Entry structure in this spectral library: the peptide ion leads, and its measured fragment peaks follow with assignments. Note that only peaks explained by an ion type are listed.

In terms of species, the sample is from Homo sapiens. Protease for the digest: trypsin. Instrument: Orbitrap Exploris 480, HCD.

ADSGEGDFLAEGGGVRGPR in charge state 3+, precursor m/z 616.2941
	888.921 , 17 "y18^2+ isotope"
	888.420 , 11 "y18^2+"
	830.905 , 67 "y17^2+"
	787.390 , 62 "y16^2+"
	758.878 , 40 "y15^2+"
	694.358 , 100 "y14^2+"
	665.847 , 18 "y13^2+"
	608.333 , 54 "y12^2+"
	534.799 , 38 "y11^2+"
	478.257 , 32 "y10^2+"
	274.103 , 11 "b3"
	187.071 , 28 "b2"
	159.076 , 20 "a2"
Probability: 99%

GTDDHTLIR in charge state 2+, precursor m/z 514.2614
	869.446 , 57 "y7"
	851.436 , 7 "y7-H2O"
	754.420 , 29 "y6"
	639.394 , 27 "y5"
	526.189 , 8 "b5"
	505.257 , 53 "p-H2O^2+"
	502.335 , 47 "y4"
	485.750 , 21 "y8^2+"
	476.746 , 12 "y8-H2O^2+"
	435.227 , 100 "y7^2+"
	426.222 , 22 "y7-H2O^2+"
	401.287 , 10 "y3"
	377.714 , 31 "y6^2+"
	368.708 , 19 "y6-H2O^2+"
	368.120 , 3 "DDH internal"
	320.201 , 20 "y5^2+"
	311.196 , 5 "y5-H2O^2+"
	288.203 , 10 "y2"
	256.093 , 4 "b3-H2O"
	175.119 , 26 "y1"
	159.076 , 25 "b2"
	141.066 , 6 "b2-H2O"
	131.082 , 36 "a2"
Probability: 99%

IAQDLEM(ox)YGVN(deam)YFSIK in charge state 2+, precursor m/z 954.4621
	1174.579 , 22 "y10-CH4SO"
	1091.542 , 100 "y9"
	928.481 , 72 "y8"
	922.458 , 50 "p-CH4SO^2+"
	871.456 , 22 "y7"
	862.402 , 40 "y14^2+"
	853.394 , 23 "y14-H2O^2+"
	772.387 , 48 "y6"
	753.374 , 23 "b7-CH4SO"
	670.342 , 28 "b6"
	657.361 , 54 "y5"
	494.298 , 53 "y4"
	428.215 , 52 "b4"
	347.229 , 66 "y3"
	315.131 , 26 "AQD internal"
	313.187 , 22 "b3"
	185.129 , 58 "b2"
	157.134 , 24 "a2"
	147.113 , 40 "y1"
	136.076 , 60 "imm. Y"
	130.087 , 23 "y1-NH3"
	129.102 , 26 "y1-H2O"
	120.081 , 36 "imm. F"
Probability: 99%